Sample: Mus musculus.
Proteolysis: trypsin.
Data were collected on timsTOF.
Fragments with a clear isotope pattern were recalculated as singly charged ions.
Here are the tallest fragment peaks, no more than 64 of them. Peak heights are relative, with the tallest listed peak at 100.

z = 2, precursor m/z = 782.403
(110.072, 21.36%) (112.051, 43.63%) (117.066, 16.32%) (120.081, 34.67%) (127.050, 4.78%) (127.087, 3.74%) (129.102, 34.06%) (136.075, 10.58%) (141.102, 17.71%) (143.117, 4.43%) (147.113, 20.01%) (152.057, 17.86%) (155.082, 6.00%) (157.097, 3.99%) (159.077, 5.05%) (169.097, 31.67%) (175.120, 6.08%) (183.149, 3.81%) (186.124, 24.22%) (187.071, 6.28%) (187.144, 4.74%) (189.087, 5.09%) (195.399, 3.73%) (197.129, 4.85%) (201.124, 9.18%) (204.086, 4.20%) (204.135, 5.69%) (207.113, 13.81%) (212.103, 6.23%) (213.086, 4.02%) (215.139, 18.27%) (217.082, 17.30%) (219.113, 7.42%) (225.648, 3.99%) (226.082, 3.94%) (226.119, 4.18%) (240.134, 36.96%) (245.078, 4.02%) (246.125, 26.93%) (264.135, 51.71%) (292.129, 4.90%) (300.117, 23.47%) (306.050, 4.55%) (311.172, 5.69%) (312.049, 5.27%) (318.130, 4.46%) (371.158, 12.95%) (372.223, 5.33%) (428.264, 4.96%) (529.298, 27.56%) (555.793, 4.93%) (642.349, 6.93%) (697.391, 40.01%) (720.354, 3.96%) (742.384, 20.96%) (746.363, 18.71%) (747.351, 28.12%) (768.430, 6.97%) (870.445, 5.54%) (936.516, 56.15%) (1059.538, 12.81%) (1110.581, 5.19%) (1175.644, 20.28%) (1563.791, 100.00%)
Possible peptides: {"SETAPAAPAAPAPVE(cam)K": "70%"}
Observed mass: 1562.791 Da
Fragment assignments:
* 129.102 = y1-H2O
* 147.113 = y1
* 189.087 = a2
* 217.082 = b2
* 240.134 = internal-APA
* 300.117 = b3-H2O
* 311.172 = internal-APAA
* 318.130 = b3
* 371.158 = b4-H2O
* 529.298 = y4
* 697.391 = y6
* 768.430 = y7
* 936.516 = y9
* 1175.644 = y12